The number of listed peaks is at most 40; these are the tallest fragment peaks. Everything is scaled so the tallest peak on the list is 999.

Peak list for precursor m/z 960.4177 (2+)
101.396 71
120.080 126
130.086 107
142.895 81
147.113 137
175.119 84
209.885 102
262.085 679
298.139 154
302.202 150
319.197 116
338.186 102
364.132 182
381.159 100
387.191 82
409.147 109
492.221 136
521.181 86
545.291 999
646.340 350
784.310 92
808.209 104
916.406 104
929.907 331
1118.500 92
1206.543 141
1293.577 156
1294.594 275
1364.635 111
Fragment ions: {"120.080": "imm F", "130.086": "y1-NH3", "147.113": "y1", "262.085": "b3", "298.139": "internal PEA", "319.197": "y3", "492.221": "b5-CH4SO", "545.291": "y5", "646.340": "y6", "1206.543": "y11", "1293.577": "y12"}
Candidates:
1) GGM[Oxidation]FFASSDETQTPEATK [firm, 99%]
Modified residues: oxidation on M3 | Elemental formula: C81H122N20O32S | Mass error: -2.4 ppm | Bonds covered: 7 of 17 | Protein's organism: Phaeodactylum tricornutum | Neutral mass: 1918.821 Da

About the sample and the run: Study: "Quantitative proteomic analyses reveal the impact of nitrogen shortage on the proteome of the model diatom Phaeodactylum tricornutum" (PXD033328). Biological source: Phaeodactylum tricornutum. Conditions of this sample: strain: Pt1 CCMP2561; material: cells; time: 7 days. Protease used: trypsin. Fragmentation was carried out by HCD, with Q Exactive HF as the instrument.